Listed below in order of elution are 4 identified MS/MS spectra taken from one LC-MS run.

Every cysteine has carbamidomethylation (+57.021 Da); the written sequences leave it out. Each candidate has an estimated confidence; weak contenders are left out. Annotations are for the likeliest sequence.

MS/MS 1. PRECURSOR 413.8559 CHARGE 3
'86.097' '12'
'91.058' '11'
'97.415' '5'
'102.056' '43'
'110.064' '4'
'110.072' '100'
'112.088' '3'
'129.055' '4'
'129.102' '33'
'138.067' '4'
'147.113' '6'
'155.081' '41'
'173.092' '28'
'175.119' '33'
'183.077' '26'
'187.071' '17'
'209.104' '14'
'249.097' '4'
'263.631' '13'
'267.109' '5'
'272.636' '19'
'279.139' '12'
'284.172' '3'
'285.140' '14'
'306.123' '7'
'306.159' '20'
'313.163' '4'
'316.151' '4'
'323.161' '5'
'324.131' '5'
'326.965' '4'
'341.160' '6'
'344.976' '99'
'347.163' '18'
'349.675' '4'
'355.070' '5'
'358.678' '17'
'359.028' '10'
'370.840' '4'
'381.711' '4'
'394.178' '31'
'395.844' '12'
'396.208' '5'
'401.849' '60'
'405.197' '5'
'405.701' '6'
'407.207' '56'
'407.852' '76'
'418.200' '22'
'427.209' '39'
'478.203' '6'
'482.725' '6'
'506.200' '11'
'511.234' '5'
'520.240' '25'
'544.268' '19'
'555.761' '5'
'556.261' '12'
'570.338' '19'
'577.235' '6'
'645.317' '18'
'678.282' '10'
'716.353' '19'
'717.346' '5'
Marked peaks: 175.119: y1 | 306.159: y2 | 407.207: y3 | 544.268: y4 | 272.636: y4++ | 645.317: y5 | 323.161: y5++ | 716.353: y6 | 358.678: y6++ | 427.209: y7++ | 520.240: y9++ | 347.163: y9+++ | 555.761: y10++ | 370.840: y10+++ | 263.631: y4-H2O++ | 349.675: y6-H2O++ | 418.200: y7-H2O++ | 482.725: y8-H2O++ | 511.234: y9-H2O++ | 183.077: b2-H2O | 506.200: b5-H2O | 577.235: b6-H2O | 678.282: b7-H2O | 102.056: a1 | 173.092: a2 | 407.852: p-H2O+++ | 187.071: int(GE) | 209.104: int(HA) | 249.097: int(EH-H2O) | 267.109: int(EH) | 324.131: int(GEH) | 110.072: immonium H | 112.088: immonium R-NH3
Top candidate: EAGEHATHTMR 99%
Molecular formula: C49H78N18O18S | Precursor mass error: -0.3 ppm | Cleavages seen: 9 of 10 | Order not fixed by the main ion series: G3-E4

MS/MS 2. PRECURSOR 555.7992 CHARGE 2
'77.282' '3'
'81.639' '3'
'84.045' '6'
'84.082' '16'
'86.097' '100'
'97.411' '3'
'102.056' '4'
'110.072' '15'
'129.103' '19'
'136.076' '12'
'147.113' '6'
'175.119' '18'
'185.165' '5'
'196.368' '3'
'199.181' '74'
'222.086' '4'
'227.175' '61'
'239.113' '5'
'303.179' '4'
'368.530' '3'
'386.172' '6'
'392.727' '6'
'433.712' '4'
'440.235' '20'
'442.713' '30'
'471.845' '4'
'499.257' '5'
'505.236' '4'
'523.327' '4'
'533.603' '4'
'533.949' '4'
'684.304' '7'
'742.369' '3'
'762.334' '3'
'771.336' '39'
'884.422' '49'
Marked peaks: 175.119: y1 | 303.179: y2 | 440.235: y3 | 684.304: y5 | 771.336: y6 | 386.172: y6++ | 884.422: y7 | 442.713: y7++ | 499.257: y8++ | 227.175: b2 | 433.712: y7-H2O++ | 199.181: a2 | 84.045: immonium E-H2O | 86.097: immonium L/I | 102.056: immonium E | 110.072: immonium H
Top candidate: LLLSEDHQR 99%
Molecular formula: C47H79N15O16 | Precursor mass error: +0.8 ppm | Cleavages seen: 7 of 8 | Order not fixed by the main ion series: E5-D6

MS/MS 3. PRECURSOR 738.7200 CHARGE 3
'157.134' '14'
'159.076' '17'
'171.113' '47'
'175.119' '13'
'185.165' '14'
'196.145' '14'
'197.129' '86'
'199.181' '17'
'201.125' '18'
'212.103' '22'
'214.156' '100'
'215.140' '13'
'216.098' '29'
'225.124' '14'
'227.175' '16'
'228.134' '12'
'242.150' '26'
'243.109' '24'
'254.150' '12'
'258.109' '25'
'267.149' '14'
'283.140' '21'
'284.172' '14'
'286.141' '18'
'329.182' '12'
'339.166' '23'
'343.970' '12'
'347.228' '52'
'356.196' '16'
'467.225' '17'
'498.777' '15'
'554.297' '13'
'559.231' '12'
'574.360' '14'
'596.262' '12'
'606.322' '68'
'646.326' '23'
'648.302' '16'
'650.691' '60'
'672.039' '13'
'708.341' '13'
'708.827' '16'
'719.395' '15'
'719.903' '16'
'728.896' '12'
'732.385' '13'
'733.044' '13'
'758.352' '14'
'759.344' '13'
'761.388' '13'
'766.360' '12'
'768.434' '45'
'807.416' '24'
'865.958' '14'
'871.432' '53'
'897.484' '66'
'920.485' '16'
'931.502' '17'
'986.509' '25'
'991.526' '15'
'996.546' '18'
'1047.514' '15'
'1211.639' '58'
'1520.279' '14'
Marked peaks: 347.228: y3 | 574.360: y5 | 768.434: y7 | 897.484: y8 | 996.546: y9 | 498.777: y9++ | 1211.639: y11 | 606.322: y11++ | 986.509: y17++ | 242.150: b2 | 356.196: b3 | 215.140: y4-NH3++ | 554.297: y10-NH3++ | 920.485: y16-H2O++ | 225.124: b2-NH3 | 339.166: b3-NH3 | 467.225: b4-NH3 | 596.262: b5-NH3 | 758.352: b6-H2O | 871.432: b7-H2O | 214.156: a2 | 732.385: p-H2O+++ | 199.181: int(LI-CO) | 201.125: int(IS) | 216.098: int(SQ) | 227.175: int(LI) | 228.134: int(IN) | 243.109: int(NQ) | 258.109: int(QE) | 286.141: int(VEG) | 329.182: int(ISQ)
Top candidate: QINQEYLISQVEGHQVSLK at M+1 90%
Molecular formula: C97H157N27O32 | Cleavages seen: 8 of 18 | Order not fixed by the main ion series: Q1-I2, Q4-I8, S9-Q10, G13-H14, Q15-V16, S17-K19

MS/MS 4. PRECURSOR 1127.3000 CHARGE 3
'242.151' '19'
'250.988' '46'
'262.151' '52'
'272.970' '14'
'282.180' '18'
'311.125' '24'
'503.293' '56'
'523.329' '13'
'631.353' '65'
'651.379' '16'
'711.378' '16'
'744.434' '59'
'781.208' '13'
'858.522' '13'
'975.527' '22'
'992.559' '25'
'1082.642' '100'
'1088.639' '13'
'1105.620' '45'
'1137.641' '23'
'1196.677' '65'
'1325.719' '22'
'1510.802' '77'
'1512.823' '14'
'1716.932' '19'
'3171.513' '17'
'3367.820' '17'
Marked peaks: 262.151: y2 | 503.293: y4 | 631.353: y5 | 744.434: y6 | 1082.642: y9 | 1196.677: y10 | 1325.719: y11 | 1510.802: y13 | 1137.641: y20++ | 711.378: b6 | 992.559: b9 | 975.527: b9-NH3 | 242.151: int(IQ) | 282.180: int(PAL) | 651.379: int(PALLQQ)
Top candidate: QVIQQNPALLPALLQQLGQENPQLLQQISR at M+1 90%
Molecular formula: C149H252N44O45 | Cleavages seen: 11 of 29 | Order not fixed by the main ion series: Q1-N6, P7-L9, P11-L17, G18-Q19, P22-L24, Q27-I28, S29-R30

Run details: Organism of origin: Homo sapiens. Recorded for this sample: material: cord blood-derived erythroid cells; fraction: SCX fraction 4; method: Q Exactive, label-free. Digest: trypsin. Frag. method: HCD.